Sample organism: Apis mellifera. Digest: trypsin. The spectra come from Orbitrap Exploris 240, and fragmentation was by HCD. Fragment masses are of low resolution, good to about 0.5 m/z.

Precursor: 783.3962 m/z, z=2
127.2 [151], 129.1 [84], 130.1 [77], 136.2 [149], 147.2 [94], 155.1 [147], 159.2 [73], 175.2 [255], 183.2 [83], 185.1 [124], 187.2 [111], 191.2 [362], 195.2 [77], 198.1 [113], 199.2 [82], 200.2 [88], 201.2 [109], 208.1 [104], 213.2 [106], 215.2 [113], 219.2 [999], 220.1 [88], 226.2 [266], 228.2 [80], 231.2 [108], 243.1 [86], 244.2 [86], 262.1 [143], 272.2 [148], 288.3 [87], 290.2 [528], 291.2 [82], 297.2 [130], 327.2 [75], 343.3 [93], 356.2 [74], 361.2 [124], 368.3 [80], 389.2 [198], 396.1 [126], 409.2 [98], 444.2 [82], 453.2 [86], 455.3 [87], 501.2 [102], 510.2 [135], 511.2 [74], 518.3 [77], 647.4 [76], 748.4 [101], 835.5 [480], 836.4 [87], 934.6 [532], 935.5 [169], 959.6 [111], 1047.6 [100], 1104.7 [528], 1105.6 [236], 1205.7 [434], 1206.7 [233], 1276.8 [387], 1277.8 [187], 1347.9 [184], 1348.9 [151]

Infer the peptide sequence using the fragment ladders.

Precursor m/z 783.3962, charge 2+, neutral mass 1564.778 Da.

y ladder, read from the C-terminal end, beginning with water plus a proton (19.018):
y1 175.2: +156.2 = R
y2 288.3: +113.1 = L/I
y3 389.2: +100.9 = T
y4 518.3: +129.1 = E
y5 647.4: +129.1 = E
y6 748.4: +101.0 = T
y7 835.5: +87.1 = S
y8 934.6: +99.1 = V
y9 1047.6: +113.0 = L/I
y10 1104.7: +57.1 = G
y11 1205.7: +101.0 = T
y12 1276.8: +71.1 = A
y13 1347.9: +71.1 = A
Last y -> MH+ (whole peptide): 217.9 = a gap that may be A + F, or A + M(+15.99), or C + D, or M + S (this step gives no order)

b ladder (N-terminus first), start = proton (1.007):
b2 219.2: +218.2 = a gap that may be A + F, or A + M(+15.99), or C + D, or M + S (this step gives no order)
b3 290.2: +71.0 = A
b4 361.2: +71.0 = A

These singly charged ions give only part of the sequence: [218.2]AATGLVSTEETLR. L = Leu or Ile.

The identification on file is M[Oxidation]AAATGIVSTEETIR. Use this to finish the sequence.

218.2 = M[Oxidation]A (calculated 218.073)
Calculated mass 1564.777 Da; observed 1564.778 Da.

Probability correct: 99%
Ion assignments:
| m/z | ion |
|---|---|
| 175.2 | y(1)+ |
| 191.2 | a(2)+ |
| 201.2 | b(2)-H2O+ |
| 219.2 | b(2)+ |
| 262.1 | a(3)+ |
| 272.2 | b(3)-H2O+ |
| 288.3 | y(2)+ |
| 290.2 | b(3)+ |
| 343.3 | b(4)-H2O+ |
| 361.2 | b(4)+ |
| 389.2 | y(3)+ |
| 444.2 | b(5)-H2O+ |
| 501.2 | b(6)-H2O+ |
| 518.3 | y(4)+ |
| 647.4 | y(5)+ |
| 748.4 | y(6)+ |
| 835.5 | y(7)+ |
| 836.4 | y(7)+ iso1 |
| 934.6 | y(8)+ |
| 935.5 | y(8)+ iso1 |
| 1047.6 | y(9)+ |
| 1104.7 | y(10)+ |
| 1105.6 | y(10)+ iso1 |
| 1205.7 | y(11)+ |
| 1206.7 | y(11)+ iso1 |
| 1276.8 | y(12)+ |
| 1277.8 | y(12)+ iso1 |
| 1347.9 | y(13)+ |
| 1348.9 | y(13)+ iso1 |